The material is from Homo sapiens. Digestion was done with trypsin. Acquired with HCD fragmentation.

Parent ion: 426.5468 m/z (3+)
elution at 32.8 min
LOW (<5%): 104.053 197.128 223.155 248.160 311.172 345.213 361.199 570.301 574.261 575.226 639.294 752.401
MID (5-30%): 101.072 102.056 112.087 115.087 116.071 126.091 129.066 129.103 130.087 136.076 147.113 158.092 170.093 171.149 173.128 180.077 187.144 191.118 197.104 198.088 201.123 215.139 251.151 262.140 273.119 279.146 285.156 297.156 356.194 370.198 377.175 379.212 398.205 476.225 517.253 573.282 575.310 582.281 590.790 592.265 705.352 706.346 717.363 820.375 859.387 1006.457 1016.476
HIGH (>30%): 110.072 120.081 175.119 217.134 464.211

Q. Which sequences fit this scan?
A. PFGRDLQSSDR (99%)

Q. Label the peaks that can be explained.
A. 101.072 -> immonium Q, 112.087 -> immonium R-NH3, 120.081 -> immonium F, 158.092 -> y1-NH3+, 175.119 -> y1+, 217.134 -> a2+, 273.119 -> y2-NH3+, 361.199 -> internal FGR, 377.175 -> y3+, 464.211 -> y4+, 476.225 -> internal FGRD, 517.253 -> y9++, 573.282 -> b5+, 574.261 -> y5-H2O+, 582.281 -> y10-NH3++, 590.790 -> y10++, 592.265 -> y5+, 705.352 -> y6+, 820.375 -> y7+, 1016.476 -> y9-NH3+

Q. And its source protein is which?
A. Glucose-6-phosphate 1-dehydrogenase (G6PD, P11413), residues 172 to 182.